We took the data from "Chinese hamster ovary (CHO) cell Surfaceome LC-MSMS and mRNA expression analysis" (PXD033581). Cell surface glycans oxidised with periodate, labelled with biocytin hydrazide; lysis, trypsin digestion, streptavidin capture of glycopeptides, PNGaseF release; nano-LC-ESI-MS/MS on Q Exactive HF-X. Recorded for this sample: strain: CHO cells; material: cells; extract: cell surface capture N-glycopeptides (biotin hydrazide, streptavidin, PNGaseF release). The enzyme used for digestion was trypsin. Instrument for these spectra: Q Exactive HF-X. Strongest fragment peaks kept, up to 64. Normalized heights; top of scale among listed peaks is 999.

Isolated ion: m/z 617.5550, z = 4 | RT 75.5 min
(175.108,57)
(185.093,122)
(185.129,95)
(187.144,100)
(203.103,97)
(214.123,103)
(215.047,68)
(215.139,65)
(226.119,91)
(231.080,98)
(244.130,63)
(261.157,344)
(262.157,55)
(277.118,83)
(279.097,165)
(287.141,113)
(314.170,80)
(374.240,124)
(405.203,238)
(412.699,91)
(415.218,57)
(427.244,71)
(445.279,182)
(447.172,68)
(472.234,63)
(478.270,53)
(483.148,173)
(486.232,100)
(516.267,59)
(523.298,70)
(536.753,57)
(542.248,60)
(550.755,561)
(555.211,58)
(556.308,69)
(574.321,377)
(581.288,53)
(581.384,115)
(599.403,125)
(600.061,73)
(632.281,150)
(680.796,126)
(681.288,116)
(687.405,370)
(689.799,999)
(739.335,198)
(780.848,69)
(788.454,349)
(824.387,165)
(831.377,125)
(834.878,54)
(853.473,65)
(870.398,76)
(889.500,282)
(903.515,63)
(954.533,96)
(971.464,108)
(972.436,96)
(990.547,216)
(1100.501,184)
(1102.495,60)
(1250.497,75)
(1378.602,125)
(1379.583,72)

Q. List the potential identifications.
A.
  KTGVHDADFEYN[Deamidated]VTTTLEAINK 98%

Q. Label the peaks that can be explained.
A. b5 3+ = 175.108; internal TT-H2O = 185.093; internal AI = 185.129; internal TL-CO = 187.144; internal TT = 203.103; internal TL = 215.139; y2-NH3 = 244.130; y2 = 261.157; b5 2+ = 262.157; internal FE = 277.118; internal YN[Deamidated] = 279.097; internal LEA = 314.170; y3 = 374.240; b8 2+ = 412.699; internal TLEA = 415.218; y4 = 445.279; b9 2+ = 486.232; b5 = 523.298; b10-NH3 2+ = 542.248; b10 2+ = 550.755; internal DFEY = 555.211; y5-H2O = 556.308; y5 = 574.321; b11 2+ = 632.281; b12-H2O 2+ = 680.796; b12-NH3 2+ = 681.288; y6 = 687.405; b12 2+ = 689.799; b13 2+ = 739.335; b14-H2O 2+ = 780.848; y7 = 788.454; b8 = 824.387; b15-H2O 2+ = 831.377; y8 = 889.500; b9 = 971.464; y9 = 990.547; b10 = 1100.501; b12 = 1378.602